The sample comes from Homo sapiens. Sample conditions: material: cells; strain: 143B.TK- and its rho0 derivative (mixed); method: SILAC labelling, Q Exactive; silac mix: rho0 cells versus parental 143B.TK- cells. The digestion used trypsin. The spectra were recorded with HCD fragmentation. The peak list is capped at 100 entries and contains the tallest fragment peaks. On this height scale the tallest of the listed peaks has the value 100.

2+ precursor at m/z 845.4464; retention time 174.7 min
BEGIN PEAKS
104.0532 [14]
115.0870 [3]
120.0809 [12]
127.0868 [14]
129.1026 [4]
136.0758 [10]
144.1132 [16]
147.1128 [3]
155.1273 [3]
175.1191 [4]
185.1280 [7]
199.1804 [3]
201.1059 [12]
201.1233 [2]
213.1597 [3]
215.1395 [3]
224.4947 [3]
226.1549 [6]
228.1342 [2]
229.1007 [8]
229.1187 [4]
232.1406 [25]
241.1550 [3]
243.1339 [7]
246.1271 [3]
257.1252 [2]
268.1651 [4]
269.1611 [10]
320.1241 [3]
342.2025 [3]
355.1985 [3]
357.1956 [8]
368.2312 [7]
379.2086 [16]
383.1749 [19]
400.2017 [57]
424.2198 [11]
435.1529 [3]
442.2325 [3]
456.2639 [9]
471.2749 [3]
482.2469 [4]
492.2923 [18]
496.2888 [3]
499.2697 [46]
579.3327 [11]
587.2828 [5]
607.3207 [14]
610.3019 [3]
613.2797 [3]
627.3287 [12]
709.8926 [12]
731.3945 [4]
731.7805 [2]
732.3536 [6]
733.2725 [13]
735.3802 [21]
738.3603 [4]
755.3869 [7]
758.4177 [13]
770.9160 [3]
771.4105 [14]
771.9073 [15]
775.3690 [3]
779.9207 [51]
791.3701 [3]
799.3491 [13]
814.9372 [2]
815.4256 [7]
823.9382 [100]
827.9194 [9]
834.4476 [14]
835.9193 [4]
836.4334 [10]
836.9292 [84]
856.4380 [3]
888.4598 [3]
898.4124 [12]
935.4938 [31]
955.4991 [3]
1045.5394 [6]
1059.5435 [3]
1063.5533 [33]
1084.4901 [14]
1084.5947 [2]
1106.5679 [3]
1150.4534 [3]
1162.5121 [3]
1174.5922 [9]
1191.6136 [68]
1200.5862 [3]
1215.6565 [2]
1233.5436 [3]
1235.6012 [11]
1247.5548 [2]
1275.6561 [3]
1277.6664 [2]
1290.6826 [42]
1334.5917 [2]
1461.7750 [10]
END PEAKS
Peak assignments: 836.9292 = precursor-NH3++, 1191.6136 = y10, 400.2017 = b3, 499.2697 = b4, 1290.6826 = y11, 1063.5533 = y9, 935.4938 = y8, 232.1406 = y2, 735.3802 = y6, 383.1749 = b3-NH3, 492.2923 = y4, 379.2086 = y3, 104.0532 = Imm-M, 607.3207 = y5, 834.4476 = y7, 758.4177 = y13++, 709.8926 = y12++, 120.0809 = Imm-F, 627.3287 = b5, 836.4334 = precursor-H2O++, 1174.5922 = y10-NH3, 755.3869 = b6, 226.1549 = internal PK, 1045.5394 = y9-H2O, 175.1191 = y1, 482.2469 = b4-NH3, 229.1187 = internal DL, 738.3603 = b6-NH3, 610.3019 = b5-NH3, 471.2749 = a4, 856.4380 = b7, 955.4991 = b8, 201.1233 = internal TV, 257.1252 = internal QQ, 228.1342 = internal VQ
Possible peptides:
#1 [+43.0058]-MPKVQQTVQDLFGR: fairly confident
Modifications: carbamylation on the N-terminus | Formula: C73H120N22O22S | Calculated monoisotopic mass: 1688.8668 Da | Precursor mass error: +6.8 ppm | Bond coverage: 13 of 13 | Protein match: Stress-70 protein, mitochondrial (HSPA9, P38646) | Species: Homo sapiens | Precursor neutral mass: 1688.878 Da